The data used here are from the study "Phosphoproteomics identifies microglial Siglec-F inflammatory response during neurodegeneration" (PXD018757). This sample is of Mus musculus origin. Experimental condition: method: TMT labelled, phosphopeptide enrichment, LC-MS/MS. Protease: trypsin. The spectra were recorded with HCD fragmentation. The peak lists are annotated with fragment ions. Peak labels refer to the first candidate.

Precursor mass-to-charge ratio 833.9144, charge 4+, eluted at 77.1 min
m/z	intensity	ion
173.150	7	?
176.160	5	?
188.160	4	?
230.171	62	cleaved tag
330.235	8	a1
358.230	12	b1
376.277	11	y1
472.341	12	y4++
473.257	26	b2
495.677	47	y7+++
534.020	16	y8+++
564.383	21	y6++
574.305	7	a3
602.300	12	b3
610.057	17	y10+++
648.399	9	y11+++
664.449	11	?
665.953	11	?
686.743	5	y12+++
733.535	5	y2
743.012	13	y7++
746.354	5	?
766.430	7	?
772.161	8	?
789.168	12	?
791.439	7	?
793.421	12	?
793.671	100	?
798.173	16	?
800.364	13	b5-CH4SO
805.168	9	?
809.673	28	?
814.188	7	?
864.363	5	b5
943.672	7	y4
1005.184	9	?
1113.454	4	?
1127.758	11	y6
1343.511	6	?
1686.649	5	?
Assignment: [+229.1629]-QDEM[+15.9949]DES[+79.9663]DDDLDDK[+229.1629]PSPIK[+229.1629]K[+229.1629], probability 0.99
Modifications: a TMT 6/10/11-plex tag on the N-terminus, oxidation on M4, phosphorylation on S7, a TMT 6/10/11-plex tag on K14, a TMT 6/10/11-plex tag on K19 and a TMT 6/10/11-plex tag on K20
Molecular formula: C126[13C]16H231N28[15N]4O54PS
Intensity explained: 54%
Bonds covered: 13 of 19
From protein: Arf-GAP with SH3 domain, ANK repeat and PH domain-containing protein 1 (Asap1, Q9QWY8)
Residues: 726-745
Protein's organism: Mus musculus
Order not fixed by the main ion series: M4-D5, E6-D8, L11-D12, P15-S16, P17-I18